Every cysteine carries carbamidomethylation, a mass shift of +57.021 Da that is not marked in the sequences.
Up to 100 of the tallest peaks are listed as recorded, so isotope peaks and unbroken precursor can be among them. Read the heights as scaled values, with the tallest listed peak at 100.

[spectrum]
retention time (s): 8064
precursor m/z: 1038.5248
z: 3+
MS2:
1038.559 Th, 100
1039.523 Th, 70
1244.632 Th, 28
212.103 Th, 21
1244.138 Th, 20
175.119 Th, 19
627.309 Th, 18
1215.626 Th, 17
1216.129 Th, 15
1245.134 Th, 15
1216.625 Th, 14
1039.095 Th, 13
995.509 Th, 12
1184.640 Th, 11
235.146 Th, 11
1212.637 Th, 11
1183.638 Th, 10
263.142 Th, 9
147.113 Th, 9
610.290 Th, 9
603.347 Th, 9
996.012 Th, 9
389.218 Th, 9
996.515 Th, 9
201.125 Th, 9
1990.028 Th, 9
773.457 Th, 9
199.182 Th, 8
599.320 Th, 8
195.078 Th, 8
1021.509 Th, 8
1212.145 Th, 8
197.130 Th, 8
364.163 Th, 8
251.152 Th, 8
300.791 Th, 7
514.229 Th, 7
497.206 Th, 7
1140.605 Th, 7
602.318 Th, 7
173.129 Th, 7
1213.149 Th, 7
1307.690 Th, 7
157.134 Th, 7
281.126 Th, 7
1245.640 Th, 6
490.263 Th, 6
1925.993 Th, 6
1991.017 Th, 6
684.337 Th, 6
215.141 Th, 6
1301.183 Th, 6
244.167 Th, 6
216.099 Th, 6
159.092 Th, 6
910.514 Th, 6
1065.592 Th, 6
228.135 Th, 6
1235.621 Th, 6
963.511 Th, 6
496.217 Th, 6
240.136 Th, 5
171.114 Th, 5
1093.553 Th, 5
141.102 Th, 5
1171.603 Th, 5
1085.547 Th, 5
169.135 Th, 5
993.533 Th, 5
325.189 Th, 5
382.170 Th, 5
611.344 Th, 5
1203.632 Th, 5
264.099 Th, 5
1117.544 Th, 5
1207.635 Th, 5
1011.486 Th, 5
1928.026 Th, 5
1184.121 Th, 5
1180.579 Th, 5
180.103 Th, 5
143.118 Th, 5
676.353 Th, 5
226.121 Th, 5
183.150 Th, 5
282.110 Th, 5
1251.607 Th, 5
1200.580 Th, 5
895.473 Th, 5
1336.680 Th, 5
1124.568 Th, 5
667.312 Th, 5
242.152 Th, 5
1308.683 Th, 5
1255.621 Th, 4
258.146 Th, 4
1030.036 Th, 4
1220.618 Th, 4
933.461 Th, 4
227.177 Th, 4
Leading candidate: NPSTNLGPTLEPEEVVEHLM[Oxidation]HGILTNQK
Match confidence: highly likely, 90%
Other candidates: nothing close
Chemical formula: C134H217N37O46S
Theoretical neutral mass: 3112.5499 Da
Error: +0.9 ppm
Cleavages seen: 13 of 27
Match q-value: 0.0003
Neutral mass: 3112.553 Da
Order not fixed by the main ion series: N1-P2, S3-N5, P8-L10, P12-E17, H18-M20, G22-I23, N26-Q27
Ions assigned: y1 147.113, b2-NH3 195.078, b2 212.103, y2-NH3 258.146, b3-H2O 281.126, b3-NH3 282.110, b4-H2O 382.170, y3 389.218, y4 490.263, b5-H2O 496.217, b5-NH3 497.206, b5 514.229, a6 599.320, y5 603.347, b6-NH3 610.290, b6 627.309, b7-NH3 667.312, b7 684.337, y7 773.457, y8 910.514, b10 995.509, b10+i 996.515, b11 1124.568, y22-CH4SO²⁺ 1212.145, y22-CH4SO²⁺+i 1212.637, y22-CH4SO²⁺+2i 1213.149, y21²⁺ 1215.626, y21²⁺+i 1216.129, y21²⁺+2i 1216.625, y22-NH3²⁺ 1235.621, y22²⁺ 1244.138, y22²⁺+i 1244.632, y22²⁺+2i 1245.134, y22²⁺+3i 1245.640, y11 1307.690, y11+i 1308.683, y17 1990.028, y17+i 1991.017

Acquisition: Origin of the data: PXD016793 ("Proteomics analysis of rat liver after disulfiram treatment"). The sample under study is from Rattus norvegicus. The sample: strain: Sprague-Dawley; material: liver; treatment: none (standard diet alone); dose: 0 mg/kg body weight; medium: standard diet; time: 12 weeks. Enzyme used for proteolysis: trypsin. The spectra come from Q Exactive, and fragmentation was by HCD.